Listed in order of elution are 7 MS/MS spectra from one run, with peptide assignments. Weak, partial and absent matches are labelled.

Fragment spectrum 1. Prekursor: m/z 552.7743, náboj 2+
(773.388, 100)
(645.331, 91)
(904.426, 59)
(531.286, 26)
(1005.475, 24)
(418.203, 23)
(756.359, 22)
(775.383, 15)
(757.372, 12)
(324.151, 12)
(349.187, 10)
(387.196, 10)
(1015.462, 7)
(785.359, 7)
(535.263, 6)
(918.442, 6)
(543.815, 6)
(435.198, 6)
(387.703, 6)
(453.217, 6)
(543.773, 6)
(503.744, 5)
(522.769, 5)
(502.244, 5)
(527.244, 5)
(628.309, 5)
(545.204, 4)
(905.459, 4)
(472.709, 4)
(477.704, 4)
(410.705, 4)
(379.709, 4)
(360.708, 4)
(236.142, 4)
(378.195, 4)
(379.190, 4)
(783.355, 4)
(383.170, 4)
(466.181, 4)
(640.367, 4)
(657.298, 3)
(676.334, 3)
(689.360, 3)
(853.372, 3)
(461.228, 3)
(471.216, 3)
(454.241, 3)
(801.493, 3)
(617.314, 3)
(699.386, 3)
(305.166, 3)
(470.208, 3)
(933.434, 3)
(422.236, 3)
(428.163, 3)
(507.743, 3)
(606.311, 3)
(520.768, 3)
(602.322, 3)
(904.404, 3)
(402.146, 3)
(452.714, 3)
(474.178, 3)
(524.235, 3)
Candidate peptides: no confident match

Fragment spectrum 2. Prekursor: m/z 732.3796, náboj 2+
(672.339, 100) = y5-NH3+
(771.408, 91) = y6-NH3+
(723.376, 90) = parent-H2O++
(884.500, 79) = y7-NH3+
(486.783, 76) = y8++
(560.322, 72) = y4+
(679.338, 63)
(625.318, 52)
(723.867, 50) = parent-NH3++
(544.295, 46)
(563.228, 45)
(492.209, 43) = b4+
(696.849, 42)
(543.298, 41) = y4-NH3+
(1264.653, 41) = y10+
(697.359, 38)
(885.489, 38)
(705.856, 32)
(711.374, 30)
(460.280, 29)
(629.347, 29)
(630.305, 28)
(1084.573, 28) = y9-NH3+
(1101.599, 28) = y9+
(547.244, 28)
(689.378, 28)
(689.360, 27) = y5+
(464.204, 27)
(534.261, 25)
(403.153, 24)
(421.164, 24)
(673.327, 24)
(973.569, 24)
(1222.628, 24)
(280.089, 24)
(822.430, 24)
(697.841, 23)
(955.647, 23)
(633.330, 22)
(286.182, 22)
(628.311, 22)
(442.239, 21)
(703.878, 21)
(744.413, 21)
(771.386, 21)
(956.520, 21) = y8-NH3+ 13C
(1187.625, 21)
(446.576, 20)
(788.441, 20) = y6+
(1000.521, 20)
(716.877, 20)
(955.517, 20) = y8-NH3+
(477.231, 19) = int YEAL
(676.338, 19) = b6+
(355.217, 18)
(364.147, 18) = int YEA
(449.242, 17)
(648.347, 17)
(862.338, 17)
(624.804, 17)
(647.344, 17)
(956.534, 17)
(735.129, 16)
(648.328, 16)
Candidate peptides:
1) AQYEALVETNR(me)R (prob. 80%)
2) AQYEALVETNRR(me) (prob. 5%)

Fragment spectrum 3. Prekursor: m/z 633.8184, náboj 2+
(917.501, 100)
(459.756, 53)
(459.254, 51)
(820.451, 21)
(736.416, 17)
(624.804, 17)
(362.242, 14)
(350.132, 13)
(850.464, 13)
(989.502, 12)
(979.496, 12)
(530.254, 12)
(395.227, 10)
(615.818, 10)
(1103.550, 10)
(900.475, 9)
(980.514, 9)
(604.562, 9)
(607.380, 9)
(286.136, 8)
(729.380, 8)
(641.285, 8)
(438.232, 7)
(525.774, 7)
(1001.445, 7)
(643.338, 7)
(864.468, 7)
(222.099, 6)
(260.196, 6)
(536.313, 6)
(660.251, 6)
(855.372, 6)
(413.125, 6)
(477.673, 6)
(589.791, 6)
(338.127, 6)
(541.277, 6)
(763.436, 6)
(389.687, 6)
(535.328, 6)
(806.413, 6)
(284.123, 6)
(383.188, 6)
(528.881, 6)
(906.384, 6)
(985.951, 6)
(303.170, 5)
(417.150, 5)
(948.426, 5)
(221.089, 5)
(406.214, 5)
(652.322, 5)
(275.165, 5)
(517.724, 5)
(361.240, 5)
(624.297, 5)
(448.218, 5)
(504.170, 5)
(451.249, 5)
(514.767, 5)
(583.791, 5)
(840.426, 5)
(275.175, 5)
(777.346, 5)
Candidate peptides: no peptide assigned

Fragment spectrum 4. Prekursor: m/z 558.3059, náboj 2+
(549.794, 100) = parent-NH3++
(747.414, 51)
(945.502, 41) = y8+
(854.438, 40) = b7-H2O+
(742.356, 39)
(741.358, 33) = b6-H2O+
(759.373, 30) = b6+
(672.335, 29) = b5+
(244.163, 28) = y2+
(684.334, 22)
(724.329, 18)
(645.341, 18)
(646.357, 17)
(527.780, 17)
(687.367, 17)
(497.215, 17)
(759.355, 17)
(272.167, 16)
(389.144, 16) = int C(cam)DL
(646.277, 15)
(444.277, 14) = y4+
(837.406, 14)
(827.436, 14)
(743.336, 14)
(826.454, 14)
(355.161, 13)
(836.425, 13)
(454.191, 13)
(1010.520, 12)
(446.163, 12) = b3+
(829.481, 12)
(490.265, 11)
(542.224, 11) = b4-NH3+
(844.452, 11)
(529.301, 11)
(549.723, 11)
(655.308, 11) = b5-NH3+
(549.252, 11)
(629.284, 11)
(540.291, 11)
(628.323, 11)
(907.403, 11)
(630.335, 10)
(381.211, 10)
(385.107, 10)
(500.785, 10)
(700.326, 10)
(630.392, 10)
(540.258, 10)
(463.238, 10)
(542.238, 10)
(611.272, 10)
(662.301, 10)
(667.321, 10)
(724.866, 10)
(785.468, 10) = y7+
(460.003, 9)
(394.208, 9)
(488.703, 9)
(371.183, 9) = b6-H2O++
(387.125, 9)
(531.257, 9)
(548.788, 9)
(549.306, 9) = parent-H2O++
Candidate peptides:
1) (ac)-KC(cam)DLISIPK (prob. 85%)
Error: -7.5 ppm
Species: Homo sapiens

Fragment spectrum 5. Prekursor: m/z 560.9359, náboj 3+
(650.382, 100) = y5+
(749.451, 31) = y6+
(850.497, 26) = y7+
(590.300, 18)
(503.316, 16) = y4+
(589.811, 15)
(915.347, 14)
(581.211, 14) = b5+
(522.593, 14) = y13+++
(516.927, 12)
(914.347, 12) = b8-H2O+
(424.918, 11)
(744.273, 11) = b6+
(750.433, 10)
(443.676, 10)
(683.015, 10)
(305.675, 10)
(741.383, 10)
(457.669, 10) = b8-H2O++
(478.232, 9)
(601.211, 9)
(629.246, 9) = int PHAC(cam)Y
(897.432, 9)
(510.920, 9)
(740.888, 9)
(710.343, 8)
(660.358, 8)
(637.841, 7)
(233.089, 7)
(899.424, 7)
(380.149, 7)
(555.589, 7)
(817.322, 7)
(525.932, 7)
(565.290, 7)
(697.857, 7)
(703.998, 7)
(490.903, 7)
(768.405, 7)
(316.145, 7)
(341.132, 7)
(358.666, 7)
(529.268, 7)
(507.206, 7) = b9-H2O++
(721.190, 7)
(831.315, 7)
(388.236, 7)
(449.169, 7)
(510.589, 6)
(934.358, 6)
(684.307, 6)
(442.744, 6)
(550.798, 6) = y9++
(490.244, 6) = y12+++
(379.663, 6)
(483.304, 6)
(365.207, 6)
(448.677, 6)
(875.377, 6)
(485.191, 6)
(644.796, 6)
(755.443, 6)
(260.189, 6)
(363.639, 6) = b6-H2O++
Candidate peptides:
1) DPHAC(cam)YSTVFDKLK (prob. 90%)
Error: -7.1 ppm
Species: Bos taurus

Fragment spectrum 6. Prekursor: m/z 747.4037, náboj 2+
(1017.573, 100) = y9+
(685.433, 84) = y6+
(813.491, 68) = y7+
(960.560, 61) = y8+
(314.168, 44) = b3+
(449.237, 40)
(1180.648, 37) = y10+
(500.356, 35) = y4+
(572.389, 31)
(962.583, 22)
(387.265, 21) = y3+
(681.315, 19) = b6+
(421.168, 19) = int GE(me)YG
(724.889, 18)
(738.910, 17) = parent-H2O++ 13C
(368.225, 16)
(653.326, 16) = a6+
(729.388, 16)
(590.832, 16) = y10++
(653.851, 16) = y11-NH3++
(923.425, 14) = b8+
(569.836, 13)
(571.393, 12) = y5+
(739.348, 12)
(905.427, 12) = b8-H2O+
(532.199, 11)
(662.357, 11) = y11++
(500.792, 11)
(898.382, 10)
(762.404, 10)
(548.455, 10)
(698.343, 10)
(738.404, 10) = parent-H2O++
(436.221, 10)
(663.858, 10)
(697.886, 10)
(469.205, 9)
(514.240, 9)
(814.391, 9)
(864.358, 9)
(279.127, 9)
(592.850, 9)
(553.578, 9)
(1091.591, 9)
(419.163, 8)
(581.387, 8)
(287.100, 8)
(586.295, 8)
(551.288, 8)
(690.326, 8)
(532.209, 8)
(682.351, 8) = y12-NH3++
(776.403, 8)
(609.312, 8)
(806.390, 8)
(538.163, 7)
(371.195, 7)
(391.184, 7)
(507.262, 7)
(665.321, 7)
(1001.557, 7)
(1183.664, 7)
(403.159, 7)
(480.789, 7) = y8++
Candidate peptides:
1) LGE(me)YGFQNALIVR (prob. 90%)
Error: -7.3 ppm
Species: Bos taurus

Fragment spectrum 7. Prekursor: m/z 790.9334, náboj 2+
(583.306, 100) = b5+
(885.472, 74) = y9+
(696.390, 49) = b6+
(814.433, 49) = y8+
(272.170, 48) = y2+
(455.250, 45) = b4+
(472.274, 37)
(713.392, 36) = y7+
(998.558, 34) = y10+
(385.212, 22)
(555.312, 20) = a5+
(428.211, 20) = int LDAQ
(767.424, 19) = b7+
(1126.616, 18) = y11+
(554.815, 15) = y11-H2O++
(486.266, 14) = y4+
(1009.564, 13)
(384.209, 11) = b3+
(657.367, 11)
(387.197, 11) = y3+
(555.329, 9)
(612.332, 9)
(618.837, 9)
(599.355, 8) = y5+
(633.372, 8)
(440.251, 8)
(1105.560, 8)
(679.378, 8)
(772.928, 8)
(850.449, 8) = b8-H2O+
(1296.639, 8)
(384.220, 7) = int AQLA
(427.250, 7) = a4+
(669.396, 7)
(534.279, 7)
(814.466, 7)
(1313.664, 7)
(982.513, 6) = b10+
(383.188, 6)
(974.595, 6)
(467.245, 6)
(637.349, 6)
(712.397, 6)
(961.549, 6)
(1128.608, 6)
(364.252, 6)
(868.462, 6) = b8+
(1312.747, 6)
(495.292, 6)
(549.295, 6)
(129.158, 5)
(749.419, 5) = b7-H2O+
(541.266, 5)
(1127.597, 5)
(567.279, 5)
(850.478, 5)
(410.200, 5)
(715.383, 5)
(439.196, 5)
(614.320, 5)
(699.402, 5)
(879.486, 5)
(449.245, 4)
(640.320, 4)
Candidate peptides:
1) (ac)-LLDAQLATGGIVDPR (prob. 90%)
Error: -3.0 ppm
Species: Homo sapiens

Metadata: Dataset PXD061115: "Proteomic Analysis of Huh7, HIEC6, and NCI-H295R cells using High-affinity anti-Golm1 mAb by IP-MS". In terms of species, the sample is from Homo sapiens. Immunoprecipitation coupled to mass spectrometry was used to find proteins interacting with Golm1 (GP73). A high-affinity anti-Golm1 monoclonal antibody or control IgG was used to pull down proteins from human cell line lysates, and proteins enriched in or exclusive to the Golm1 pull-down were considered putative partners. Cell lysates immunoprecipitated with anti-Golm1 mAb or IgG on beads, eluted, digested for proteomics; LC-MS/MS on Bruker timsTOF. Protease for the digest: trypsin. Instrument for these spectra: Bruker Daltonics timsTOF series.